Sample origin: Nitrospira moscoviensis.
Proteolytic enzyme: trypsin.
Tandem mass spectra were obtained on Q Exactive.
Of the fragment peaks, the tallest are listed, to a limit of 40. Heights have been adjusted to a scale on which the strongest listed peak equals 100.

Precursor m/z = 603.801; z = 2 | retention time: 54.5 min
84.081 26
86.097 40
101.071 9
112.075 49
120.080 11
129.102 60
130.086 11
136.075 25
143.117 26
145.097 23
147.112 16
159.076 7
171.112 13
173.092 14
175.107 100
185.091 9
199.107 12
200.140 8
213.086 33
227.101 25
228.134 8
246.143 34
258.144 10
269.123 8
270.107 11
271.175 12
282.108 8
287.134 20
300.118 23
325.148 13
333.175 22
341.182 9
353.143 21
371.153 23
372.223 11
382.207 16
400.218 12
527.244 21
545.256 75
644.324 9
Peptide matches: {"TAGGIYVPDS[Formyl]AK": "moderate", "TAGGIYVPDSAK[Formyl]": "very weak"}
The doubt is over which residue is modified.
Peak assignments (top candidate): K-NH3 immonium at 84.081, L/I immonium at 86.097, y1-H2O at 129.102, y1-NH3 at 130.086, Y immonium at 136.075, a2 at 145.097, y1 at 147.112, b2 at 173.092, y2-H2O at 200.140, int. GGI at 228.134, b4-H2O at 269.123, b4 at 287.134, y3 at 333.175, a5 at 372.223, b5-H2O at 382.207, b5 at 400.218, y5-H2O at 527.244, y5 at 545.256, y6 at 644.324